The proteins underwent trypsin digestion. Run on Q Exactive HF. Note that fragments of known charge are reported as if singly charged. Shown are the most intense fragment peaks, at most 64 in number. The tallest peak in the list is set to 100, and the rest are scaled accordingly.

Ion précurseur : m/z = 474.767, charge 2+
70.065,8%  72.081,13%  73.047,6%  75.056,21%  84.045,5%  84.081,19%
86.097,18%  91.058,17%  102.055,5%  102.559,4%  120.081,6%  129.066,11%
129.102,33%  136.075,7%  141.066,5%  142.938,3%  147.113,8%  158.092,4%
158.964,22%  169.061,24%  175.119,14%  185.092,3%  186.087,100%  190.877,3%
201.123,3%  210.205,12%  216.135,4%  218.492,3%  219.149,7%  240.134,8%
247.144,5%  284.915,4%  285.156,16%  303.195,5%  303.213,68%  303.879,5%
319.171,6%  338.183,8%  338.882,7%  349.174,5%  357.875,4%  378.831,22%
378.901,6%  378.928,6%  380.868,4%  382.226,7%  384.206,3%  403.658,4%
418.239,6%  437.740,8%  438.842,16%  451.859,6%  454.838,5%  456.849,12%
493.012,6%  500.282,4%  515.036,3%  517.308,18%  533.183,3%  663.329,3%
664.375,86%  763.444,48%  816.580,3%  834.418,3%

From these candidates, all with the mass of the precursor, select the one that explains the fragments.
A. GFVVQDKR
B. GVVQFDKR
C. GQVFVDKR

Answer: C

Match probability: 0.99
Peak annotations:
  175.119 y_1
  303.213 y_2
  418.239 y_3
  517.308 y_4
  664.375 y_5
  763.444 y_6
  382.226 y_6²⁺
  186.087 b_2
  285.156 b_3
  500.282 y_4-NH3
  437.740 y_7-NH3²⁺
  169.061 b_2-NH3
  158.092 a_2
  219.149 internal VF-CO
  247.144 internal VF
  72.081 imm. V
  84.045 imm. Q-NH3
  84.081 imm. K-NH3
  120.081 imm. F